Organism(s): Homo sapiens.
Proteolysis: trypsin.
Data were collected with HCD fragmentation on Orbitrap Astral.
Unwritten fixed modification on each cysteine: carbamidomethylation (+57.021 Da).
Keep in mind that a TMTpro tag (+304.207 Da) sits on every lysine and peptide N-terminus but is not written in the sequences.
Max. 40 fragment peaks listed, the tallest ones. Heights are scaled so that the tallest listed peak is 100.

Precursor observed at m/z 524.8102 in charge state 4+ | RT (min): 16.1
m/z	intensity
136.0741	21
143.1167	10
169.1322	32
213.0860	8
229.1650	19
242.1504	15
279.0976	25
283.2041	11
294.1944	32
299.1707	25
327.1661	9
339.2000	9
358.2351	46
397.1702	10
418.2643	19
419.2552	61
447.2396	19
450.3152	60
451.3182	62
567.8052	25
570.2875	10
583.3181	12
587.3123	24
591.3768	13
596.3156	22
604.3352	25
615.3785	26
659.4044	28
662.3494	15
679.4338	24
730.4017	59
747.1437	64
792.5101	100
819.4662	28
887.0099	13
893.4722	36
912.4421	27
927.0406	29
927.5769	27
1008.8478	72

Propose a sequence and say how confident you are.
1) NPVDYIQGLLDLK	0.99

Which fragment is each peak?
Imm-Y = 136.0741, internal-IQG = 299.1707, b1 = 419.2552, y1 = 451.3182, b3 = 615.3785, y3 = 679.4338, b4 = 730.4017, y4 = 792.5101, b5 = 893.4722